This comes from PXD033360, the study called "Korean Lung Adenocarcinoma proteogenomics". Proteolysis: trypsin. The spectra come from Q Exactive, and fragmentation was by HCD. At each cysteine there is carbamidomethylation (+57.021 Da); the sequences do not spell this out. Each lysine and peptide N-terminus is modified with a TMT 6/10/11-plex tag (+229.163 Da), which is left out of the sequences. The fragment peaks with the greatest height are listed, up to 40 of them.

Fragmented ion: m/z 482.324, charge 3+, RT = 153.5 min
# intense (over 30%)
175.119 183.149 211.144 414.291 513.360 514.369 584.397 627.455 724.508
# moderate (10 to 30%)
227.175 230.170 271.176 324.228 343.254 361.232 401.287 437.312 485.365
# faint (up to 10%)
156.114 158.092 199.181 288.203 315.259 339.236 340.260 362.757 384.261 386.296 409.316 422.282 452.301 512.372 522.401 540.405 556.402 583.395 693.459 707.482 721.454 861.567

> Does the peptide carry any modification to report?
No, there is none to report.

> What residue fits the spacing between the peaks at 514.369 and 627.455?
The observed gap, 113.086, agrees with the residue mass of leucine or isoleucine (L/I), 113.084.

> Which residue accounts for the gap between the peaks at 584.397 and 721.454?
For a gap of 137.057, the match is histidine (H), with residue mass 137.059.

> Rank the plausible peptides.
LAVAHPLLLLR
Posterior probability: 99%

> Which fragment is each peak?
584.397 (b4) | 513.360 (b3) | 414.291 (b2) | 724.508 (y6) | 514.369 (y4) | 627.455 (y5) | 183.149 (internal PL-CO) | 175.119 (y1) | 211.144 (internal PL) | 343.254 (b1) | 324.228 (internal PLL) | 230.170 (whole tag) | 227.175 (internal LL) | 401.287 (y3) | 271.176 (y2-NH3) | 361.232 (b5²⁺) | 485.365 (a3) | 437.312 (internal PLLL) | 556.402 (a4) | 199.181 (internal LL-CO) | 315.259 (a1) | 693.459 (a5) | 288.203 (y2) | 386.296 (a2) | 707.482 (y6-NH3) | 721.454 (b5) | 384.261 (y3-NH3) | 362.757 (y6²⁺) | 158.092 (y1-NH3) | 340.260 (internal LLL) | 861.567 (y7)

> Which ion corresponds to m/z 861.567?
That peak, m/z 861.567, is y7: the last 7 residues (HPLLLLR), charge 1+.